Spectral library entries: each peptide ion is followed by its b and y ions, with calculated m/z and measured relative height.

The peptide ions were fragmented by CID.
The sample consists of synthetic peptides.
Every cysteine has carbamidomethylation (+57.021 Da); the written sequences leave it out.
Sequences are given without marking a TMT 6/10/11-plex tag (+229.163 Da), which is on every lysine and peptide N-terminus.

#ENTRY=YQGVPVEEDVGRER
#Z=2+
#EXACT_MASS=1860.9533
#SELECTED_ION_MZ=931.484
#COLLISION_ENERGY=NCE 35
MZ & I & label \\
1246.615 & 100 & b9 \\
677.382 & 83 & b4 \\
616.353 & 75 & y5 \\
844.428 & 57 & b13++ \\
578.314 & 44 & b3 \\
460.263 & 28 & y3 \\
1002.546 & 25 & b7 \\
1185.586 & 24 & y10 \\
521.292 & 23 & b2 \\
1131.588 & 19 & b8 \\
731.379 & 16 & y6 \\
860.422 & 16 & y7 \\
393.234 & 15 & b1 \\
779.907 & 15 & b12++ \\
873.503 & 13 & b6 \\
1687.849 & 12 & b13 \\
1341.676 & 5 & y12 \\
1345.684 & 5 & b10 \\
671.341 & 4 & y12++ \\
304.162 & 3 & y2 \\
517.284 & 3 & y4 \\
774.435 & 3 & b5 \\
989.465 & 3 & y8 \\
1284.654 & 3 & y11 \\
1558.806 & 3 & b12 \\
593.297 & 1 & y10++ \\
735.371 & 1 & y13++ \\
1088.533 & 1 & y9 \\
1402.705 & 1 & b11 \\
$$$$

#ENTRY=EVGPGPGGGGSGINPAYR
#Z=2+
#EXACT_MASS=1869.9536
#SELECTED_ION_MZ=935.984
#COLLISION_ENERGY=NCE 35
MZ & I & label \\
1413.687 & 100 & y16 \\
1356.666 & 65 & y15 \\
359.213 & 59 & b1 \\
458.281 & 49 & b2 \\
515.303 & 48 & b3 \\
1512.755 & 46 & y17 \\
1202.591 & 42 & y13 \\
1365.696 & 41 & b14 \\
669.377 & 35 & b5 \\
506.272 & 34 & y4 \\
678.836 & 31 & y15++ \\
620.315 & 19 & y5 \\
1048.517 & 18 & y11 \\
1251.653 & 18 & b13 \\
880.473 & 15 & b8 \\
991.496 & 15 & y10 \\
601.799 & 14 & y13++ \\
790.421 & 14 & y7 \\
1259.613 & 14 & y14 \\
1696.849 & 14 & b17 \\
707.347 & 13 & y16++ \\
823.451 & 10 & b7 \\
877.453 & 10 & y8 \\
612.355 & 9 & b4 \\
1105.538 & 9 & y12 \\
1138.569 & 9 & b12 \\
1081.548 & 8 & b11 \\
994.516 & 7 & b10 \\
756.881 & 6 & y17++ \\
1533.786 & 6 & b16 \\
630.310 & 5 & y14++ \\
733.399 & 4 & y6 \\
766.430 & 4 & b6 \\
338.182 & 3 & y2 \\
409.219 & 1 & y3 \\
1462.749 & 1 & b15 \\
$$$$

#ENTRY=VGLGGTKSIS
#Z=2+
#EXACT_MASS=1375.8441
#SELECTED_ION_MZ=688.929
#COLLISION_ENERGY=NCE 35
MZ & I & label \\
636.408 & 100 & b9++ \\
579.866 & 72 & b8++ \\
1048.620 & 58 & y9 \\
878.514 & 40 & y7 \\
536.350 & 24 & b7++ \\
499.344 & 22 & b3 \\
329.239 & 18 & b1 \\
386.260 & 18 & b2 \\
821.493 & 11 & y6 \\
556.366 & 9 & b4 \\
663.424 & 8 & y4 \\
991.599 & 8 & y8 \\
613.387 & 7 & b5 \\
714.435 & 4 & b6 \\
764.472 & 4 & y5 \\
$$$$

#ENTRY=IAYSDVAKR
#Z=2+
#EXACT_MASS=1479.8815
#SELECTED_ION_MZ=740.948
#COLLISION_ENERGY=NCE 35
MZ & I & label \\
702.482 & 100 & y4 \\
779.414 & 87 & b5 \\
1138.642 & 46 & y8 \\
1067.605 & 21 & y7 \\
1306.777 & 21 & b8 \\
343.254 & 19 & b1 \\
653.892 & 18 & b8++ \\
904.541 & 18 & y6 \\
414.291 & 17 & b2 \\
577.355 & 13 & b3 \\
664.387 & 9 & b4 \\
603.414 & 7 & y3 \\
817.509 & 7 & y5 \\
878.482 & 6 & b6 \\
351.745 & 5 & y4++ \\
532.377 & 4 & y2 \\
569.825 & 4 & y8++ \\
949.519 & 4 & b7 \\
534.306 & 3 & y7++ \\
452.774 & 2 & y6++ \\
$$$$

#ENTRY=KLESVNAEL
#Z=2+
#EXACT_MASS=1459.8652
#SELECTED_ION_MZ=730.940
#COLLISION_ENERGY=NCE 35
MZ & I & label \\
665.393 & 100 & b8++ \\
600.871 & 46 & b7++ \\
565.353 & 26 & b6++ \\
508.331 & 11 & b5++ \\
458.797 & 8 & b4++ \\
587.428 & 7 & b1 \\
1015.655 & 5 & b5 \\
829.555 & 4 & b3 \\
916.587 & 3 & b4 \\
700.512 & 2 & b2 \\
1129.698 & 2 & b6 \\
1200.735 & 2 & b7 \\
$$$$

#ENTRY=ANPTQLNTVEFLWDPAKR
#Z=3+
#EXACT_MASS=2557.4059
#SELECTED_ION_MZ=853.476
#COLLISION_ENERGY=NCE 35
MZ & I & label \\
350.737 & 100 & y4++ \\
700.467 & 47 & y4 \\
1858.954 & 34 & b14 \\
815.494 & 31 & y5 \\
631.366 & 30 & y8++ \\
741.409 & 27 & b5 \\
1072.589 & 26 & y16++ \\
1129.610 & 21 & y17++ \\
415.250 & 18 & b2 \\
1001.573 & 18 & y6 \\
1192.654 & 13 & b17++ \\
1114.657 & 11 & y7 \\
968.536 & 9 & b7 \\
1168.652 & 9 & b9 \\
613.351 & 8 & b4 \\
695.888 & 8 & y9++ \\
1297.695 & 8 & b10 \\
603.414 & 6 & y3 \\
1444.763 & 6 & b11 \\
301.207 & 5 & b1 \\
532.377 & 5 & y2 \\
557.832 & 5 & y7++ \\
973.539 & 5 & y14++ \\
1261.725 & 5 & y8 \\
1390.768 & 5 & y9 \\
501.290 & 4 & y6++ \\
512.303 & 4 & b3 \\
745.422 & 4 & y10++ \\
1069.584 & 4 & b8 \\
1557.847 & 4 & b12 \\
408.250 & 3 & y5++ \\
795.946 & 3 & y11++ \\
909.509 & 3 & y13++ \\
1704.927 & 2 & y12 \\
1743.927 & 2 & b13 \\
302.211 & 1 & y3++ \\
1590.884 & 1 & y11 \\
$$$$

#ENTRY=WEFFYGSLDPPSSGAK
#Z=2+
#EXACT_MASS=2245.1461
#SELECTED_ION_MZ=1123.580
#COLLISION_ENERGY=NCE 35
MZ & I & label \\
872.504 & 100 & y7 \\
1374.657 & 79 & b9 \\
678.398 & 7 & y5 \\
839.429 & 7 & b4 \\
1002.492 & 7 & b5 \\
545.292 & 4 & b2 \\
692.361 & 4 & b3 \\
775.451 & 4 & y6 \\
987.531 & 3 & y8 \\
1059.514 & 3 & b6 \\
1146.546 & 3 & b7 \\
1244.668 & 3 & y11 \\
1259.630 & 3 & b8 \\
504.334 & 2 & y3 \\
591.366 & 2 & y4 \\
1407.732 & 2 & y12 \\
376.276 & 1 & y1 \\
416.250 & 1 & b1 \\
$$$$

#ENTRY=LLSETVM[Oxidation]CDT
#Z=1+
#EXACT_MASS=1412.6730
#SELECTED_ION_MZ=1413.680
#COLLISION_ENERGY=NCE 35
MZ & I & label \\
1294.622 & 100 & b9 \\
872.529 & 87 & b6 \\
773.461 & 48 & b5 \\
672.413 & 36 & b4 \\
1019.564 & 28 & b7 \\
1179.595 & 17 & b8 \\
456.338 & 11 & b2 \\
543.370 & 11 & b3 \\
1071.433 & 4 & y9 \\
542.159 & 2 & y4 \\
871.317 & 2 & y7 \\
958.349 & 2 & y8 \\
742.275 & 1 & y6 \\
$$$$

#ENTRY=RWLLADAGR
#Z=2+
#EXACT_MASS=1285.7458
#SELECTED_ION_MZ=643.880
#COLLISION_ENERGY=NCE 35
MZ & I & label \\
984.583 & 100 & b6 \\
303.178 & 66 & y3 \\
492.795 & 13 & b6++ \\
901.489 & 12 & y8 \\
386.271 & 7 & b1 \\
1112.641 & 5 & b8 \\
556.824 & 4 & b8++ \\
489.242 & 3 & y5 \\
869.556 & 3 & b5 \\
418.204 & 2 & y4 \\
528.314 & 2 & b7++ \\
572.351 & 2 & b2 \\
602.326 & 2 & y6 \\
715.410 & 2 & y7 \\
798.519 & 2 & b4 \\
1055.620 & 1 & b7 \\
$$$$

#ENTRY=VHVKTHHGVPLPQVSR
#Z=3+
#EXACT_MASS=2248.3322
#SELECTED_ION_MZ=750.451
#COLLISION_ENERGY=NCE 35
MZ & I & label \\
727.443 & 100 & b9++ \\
796.468 & 100 & y7 \\
952.557 & 68 & y9 \\
649.398 & 60 & b7++ \\
961.058 & 60 & y15++ \\
677.909 & 54 & b8++ \\
580.869 & 50 & b6++ \\
1038.118 & 38 & b15++ \\
1089.616 & 34 & y10 \\
832.512 & 29 & b11++ \\
842.994 & 25 & y13++ \\
586.331 & 17 & y5 \\
699.415 & 16 & y6 \\
895.536 & 16 & y8 \\
545.312 & 15 & y10++ \\
461.816 & 14 & b4++ \\
329.239 & 13 & b1 \\
512.339 & 11 & b5++ \\
565.366 & 11 & b3 \\
664.365 & 10 & y12++ \\
922.624 & 10 & b4 \\
1160.730 & 10 & b6 \\
466.298 & 9 & b2 \\
892.528 & 9 & y14++ \\
994.602 & 8 & b14++ \\
1226.675 & 8 & y11 \\
613.841 & 7 & y11++ \\
1023.672 & 7 & b5 \\
775.970 & 5 & b10++ \\
262.151 & 4 & y2 \\
945.067 & 4 & b13++ \\
1327.723 & 4 & y12 \\
448.272 & 3 & y8++ \\
489.278 & 3 & y4 \\
881.038 & 3 & b12++ \\
350.211 & 2 & y6++ \\
1297.789 & 2 & b7 \\
1453.879 & 2 & b9 \\
361.219 & 1 & y3 \\
$$$$

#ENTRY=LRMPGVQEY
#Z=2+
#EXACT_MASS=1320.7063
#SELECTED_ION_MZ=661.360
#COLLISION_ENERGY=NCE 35
MZ & I & label \\
570.823 & 100 & b8++ \\
506.302 & 45 & b7++ \\
883.539 & 16 & b6 \\
692.325 & 14 & y6 \\
1011.597 & 14 & b7 \\
630.396 & 11 & b3 \\
499.355 & 9 & b2 \\
442.273 & 6 & b6++ \\
823.365 & 5 & y7 \\
979.467 & 5 & y8 \\
392.739 & 3 & b5++ \\
490.237 & 3 & y8++ \\
784.470 & 3 & b5 \\
343.254 & 2 & b1 \\
439.182 & 2 & y3 \\
1140.640 & 2 & b8 \\
364.228 & 1 & b4++ \\
$$$$

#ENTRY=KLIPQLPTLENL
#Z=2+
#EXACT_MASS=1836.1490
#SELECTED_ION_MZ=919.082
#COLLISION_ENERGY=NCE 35
MZ & I & label \\
813.596 & 100 & b3 \\
853.534 & 76 & b11++ \\
1151.792 & 65 & b6 \\
1024.567 & 49 & y9 \\
796.513 & 43 & b10++ \\
686.372 & 34 & y6 \\
576.399 & 30 & b6++ \\
675.450 & 15 & b8++ \\
700.512 & 15 & b2 \\
1038.708 & 15 & b5 \\
731.992 & 14 & b9++ \\
799.456 & 8 & y7 \\
587.428 & 6 & b1 \\
1137.651 & 3 & y10 \\
1349.892 & 3 & b8 \\
1462.976 & 3 & b9 \\
624.926 & 2 & b7++ \\
1592.019 & 1 & b10 \\
$$$$